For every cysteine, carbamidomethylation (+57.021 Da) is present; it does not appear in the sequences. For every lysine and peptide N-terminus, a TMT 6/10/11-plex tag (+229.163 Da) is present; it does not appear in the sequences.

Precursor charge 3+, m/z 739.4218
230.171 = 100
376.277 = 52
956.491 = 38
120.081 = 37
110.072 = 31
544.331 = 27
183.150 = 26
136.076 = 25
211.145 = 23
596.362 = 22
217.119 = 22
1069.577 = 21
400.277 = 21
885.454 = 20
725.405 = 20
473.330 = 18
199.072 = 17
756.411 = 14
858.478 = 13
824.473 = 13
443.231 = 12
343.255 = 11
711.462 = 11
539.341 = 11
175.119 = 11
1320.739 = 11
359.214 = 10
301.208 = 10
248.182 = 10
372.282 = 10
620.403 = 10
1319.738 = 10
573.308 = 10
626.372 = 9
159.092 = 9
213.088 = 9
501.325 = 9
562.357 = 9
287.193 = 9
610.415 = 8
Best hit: LSNPDEALPILVEGYK (99%)
Monoisotopic mass: 2215.2506 Da
Precursor mass error: -3.2 ppm
Explained intensity: 49%
Bonds covered: 11 of 15
Neutral mass: 2215.244 Da
Order taken from the database: S2-N3, P4-D5, P9-L11
Peak labels: 376.277 = y1+ +K, 539.341 = y2+ +Y, 596.362 = y3+ +G, 725.405 = y4+ +E, 824.473 = y5+ +V, 343.255 = b1+ +L, 544.331 = b3+ +SN, 756.411 = b5+ +PD, 885.454 = b6+ +E, 956.491 = b7+ +A, 1069.577 = b8+ +L, 136.076 = Imm-Y, 230.171 = intact tag

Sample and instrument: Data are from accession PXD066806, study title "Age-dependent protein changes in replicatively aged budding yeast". Sample source (organism): Saccharomyces cerevisiae. Cleavage enzyme: trypsin. Analysis was carried out on Q Exactive.